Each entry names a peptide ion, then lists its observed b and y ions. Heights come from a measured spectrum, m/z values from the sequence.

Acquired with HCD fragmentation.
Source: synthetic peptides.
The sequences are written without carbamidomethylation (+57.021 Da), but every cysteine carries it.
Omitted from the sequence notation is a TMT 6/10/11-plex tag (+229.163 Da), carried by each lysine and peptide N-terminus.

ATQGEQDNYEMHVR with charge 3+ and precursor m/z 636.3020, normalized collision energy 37
```text
175.119;0.960 y1+
206.127;0.150 y3++
271.647;0.040 y4++
274.187;0.300 y2+
301.207;0.340 b1+
402.255;0.540 b2+
411.246;0.470 y3+
417.700;0.040 y6++
530.314;0.760 b3+
542.287;0.770 y4+
587.335;0.980 b4+
671.329;0.770 y5+
716.378;1.000 b5+
817.359;0.070 b12++
834.393;0.420 y6+
844.436;0.200 b6+
948.436;0.390 y7+
959.463;0.270 b7+
1063.463;0.310 y8+
1073.506;0.160 b8+
1191.521;0.150 y9+
```

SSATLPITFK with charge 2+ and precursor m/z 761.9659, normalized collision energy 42
```text
317.202;0.240 b1+
376.276;0.420 y1+
404.234;0.330 b2+
475.271;0.510 b3+
523.344;0.280 y2+
576.319;1.000 b4+
624.392;0.390 y3+
689.403;0.460 b5+
737.476;0.050 y4+
786.456;0.050 b6+
834.529;0.430 y5+
899.540;0.050 b7+
947.613;0.040 y6+
1000.588;0.020 b8+
1048.660;0.020 y7+
1119.698;0.020 y8+
```

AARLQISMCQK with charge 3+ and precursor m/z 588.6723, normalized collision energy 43
```text
264.676;0.170 b3++
301.207;0.150 b1+
321.218;0.050 b4++
332.686;0.040 y3++
372.244;0.150 b2+
376.276;1.000 y1+
385.248;0.160 b5++
441.790;0.020 b6++
485.306;0.130 b7++
504.334;0.230 y2+
528.346;0.050 b3+
550.826;0.060 b8++
630.841;0.040 b9++
641.430;0.100 b4+
664.365;0.270 y3+
694.871;0.040 b10++
732.405;0.020 y10++
769.488;0.050 b5+
795.405;0.140 y4+
882.438;0.160 y5+
969.604;0.030 b7+
995.522;0.050 y6+
1388.734;0.030 b10+
```

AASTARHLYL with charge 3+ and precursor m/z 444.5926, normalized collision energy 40
```text
132.102;0.100 y1+
295.165;0.090 y2+
301.207;0.080 b1+
372.244;0.120 b2+
394.235;1.000 b6++
459.276;0.060 b3+
462.764;0.490 b7++
519.306;0.110 b8++
545.308;0.020 y4+
560.324;0.120 b4+
631.361;0.160 b5+
772.446;0.020 y6+
787.462;0.120 b6+
```

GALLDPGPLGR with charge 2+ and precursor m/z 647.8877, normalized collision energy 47
```text
175.119;0.220 y1+
232.140;0.040 y2+
250.153;0.010 y5++
287.192;0.170 b1+
345.224;0.010 y3+
358.229;0.380 b2+
442.277;0.050 y4+
471.313;0.340 b3+
499.299;0.050 y5+
584.397;0.110 b4+
596.352;1.000 y6+
699.424;0.320 b5+
853.498;0.050 b7+
```